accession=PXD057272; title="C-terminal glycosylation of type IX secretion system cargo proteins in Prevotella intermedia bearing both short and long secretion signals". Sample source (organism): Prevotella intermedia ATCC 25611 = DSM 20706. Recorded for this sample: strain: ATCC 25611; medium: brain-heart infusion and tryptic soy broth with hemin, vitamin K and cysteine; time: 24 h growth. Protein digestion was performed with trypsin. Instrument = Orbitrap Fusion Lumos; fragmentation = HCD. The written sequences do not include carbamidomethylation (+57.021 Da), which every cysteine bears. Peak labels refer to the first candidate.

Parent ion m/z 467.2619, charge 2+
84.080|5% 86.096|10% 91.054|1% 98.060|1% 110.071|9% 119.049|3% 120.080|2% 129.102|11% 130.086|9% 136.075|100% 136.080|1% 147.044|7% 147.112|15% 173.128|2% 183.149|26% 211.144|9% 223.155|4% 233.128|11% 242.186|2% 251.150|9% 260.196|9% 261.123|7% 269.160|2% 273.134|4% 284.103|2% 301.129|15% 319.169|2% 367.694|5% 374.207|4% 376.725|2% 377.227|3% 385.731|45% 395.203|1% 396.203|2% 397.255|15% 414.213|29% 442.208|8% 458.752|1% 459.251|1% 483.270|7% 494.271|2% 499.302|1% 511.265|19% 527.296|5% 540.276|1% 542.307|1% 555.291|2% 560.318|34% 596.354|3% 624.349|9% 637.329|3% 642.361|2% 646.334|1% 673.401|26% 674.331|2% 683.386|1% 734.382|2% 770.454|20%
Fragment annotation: 147.112 y1 +K, 260.196 y2 +I, 397.255 y3 +H, 560.318 y4 +Y, 673.401 y5 +I, 770.454 y6 +P, 385.731 y6++, 261.123 b2 +YP, 374.207 b3 +I, 674.331 b5 +YH, 129.102 y1-H2O, 130.086 y1-NH3, 242.186 y2-H2O, 542.307 y4-H2O, 233.128 a2, 646.334 a5, 458.752 precursor-NH3++, 183.149 internal PI-CO, 211.144 internal PI, 223.155 internal HI-CO, 251.150 internal HI, 273.134 internal YH-CO, 301.129 internal YH, 414.213 internal IYH, 511.265 internal PIYH, 527.296 internal IYHI, 624.349 internal PIYHI, 84.080 K-NH3 immonium, 86.096 L/I immonium, 110.071 H immonium, 136.075 Y immonium, 459.251 precursor-NH3++ iso1
Possible sequences:
#1 YPIYHIK (very high)
Formula: C47H68N10O10
Monoisotopic mass: 932.5120 Da
Error: -2.9 ppm
Share of listed intensity explained: 87%
Bond coverage: 6 of 6
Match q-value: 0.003
Protein: Phosphoenolpyruvate carboxykinase (ATP) (pckA, A0A2D3L7E1)
Neutral mass: 932.509 Da
Stretches of unproven order: none